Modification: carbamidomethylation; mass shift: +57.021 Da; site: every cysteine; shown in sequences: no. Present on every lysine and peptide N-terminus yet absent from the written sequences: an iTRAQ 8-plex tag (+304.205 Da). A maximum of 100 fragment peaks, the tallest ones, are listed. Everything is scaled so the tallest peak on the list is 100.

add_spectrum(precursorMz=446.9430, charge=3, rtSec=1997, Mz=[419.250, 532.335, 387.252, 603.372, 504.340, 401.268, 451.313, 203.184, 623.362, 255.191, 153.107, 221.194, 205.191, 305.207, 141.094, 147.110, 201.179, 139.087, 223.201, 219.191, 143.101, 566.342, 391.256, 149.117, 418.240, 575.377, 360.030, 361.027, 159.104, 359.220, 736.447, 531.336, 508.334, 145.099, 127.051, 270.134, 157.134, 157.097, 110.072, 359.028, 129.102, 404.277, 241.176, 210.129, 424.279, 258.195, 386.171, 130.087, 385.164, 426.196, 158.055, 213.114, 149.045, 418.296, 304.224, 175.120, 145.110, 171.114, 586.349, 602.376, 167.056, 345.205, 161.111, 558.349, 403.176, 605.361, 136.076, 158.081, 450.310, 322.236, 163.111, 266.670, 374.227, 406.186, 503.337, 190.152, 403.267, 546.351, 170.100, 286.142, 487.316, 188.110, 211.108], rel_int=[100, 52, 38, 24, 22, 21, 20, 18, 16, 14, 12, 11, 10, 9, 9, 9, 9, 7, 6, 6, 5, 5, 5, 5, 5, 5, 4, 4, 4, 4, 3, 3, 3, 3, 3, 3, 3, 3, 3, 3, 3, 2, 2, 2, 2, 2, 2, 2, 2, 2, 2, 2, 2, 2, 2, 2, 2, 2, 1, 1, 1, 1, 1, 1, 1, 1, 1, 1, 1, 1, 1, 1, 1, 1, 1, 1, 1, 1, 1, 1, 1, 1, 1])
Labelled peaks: a1 (391.26); b1 (419.25); y1 (451.31); a2 (504.34); b2 (532.34); y2 (566.34); a3 (575.38); b3-NH3 (586.35); b3 (603.37); y3 (623.36); y4 (736.45)
Proposed sequence: NLALGDK
Assignment confidence: almost certain
Lower-ranked matches: n/a
Mods: only the fixed ones | Molecular formula: C45[13C]14H103N15[15N]2O17 | Precursor error: -4.2 ppm | Backbone bonds with an ion: 6 of 6 | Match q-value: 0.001 | Observed mass: 1337.807 Da | Residues the ladder does not order: none

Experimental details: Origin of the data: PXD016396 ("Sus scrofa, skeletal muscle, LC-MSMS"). In terms of species, the sample is from Sus scrofa domesticus. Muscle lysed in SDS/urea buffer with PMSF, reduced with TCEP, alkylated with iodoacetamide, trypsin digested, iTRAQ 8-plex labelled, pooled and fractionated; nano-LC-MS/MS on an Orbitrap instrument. Sample conditions: run type: fraction series; strain: Duroc x Landrace x Large White crossbred; material: longissimus dorsi skeletal muscle; multiplexed diets: control (1.31% lysine), lysine deficiency (0.83% lysine), lysine rescue, pooled reference; fraction: 12. Proteins were digested with trypsin. Instrument: Orbitrap Fusion, HCD.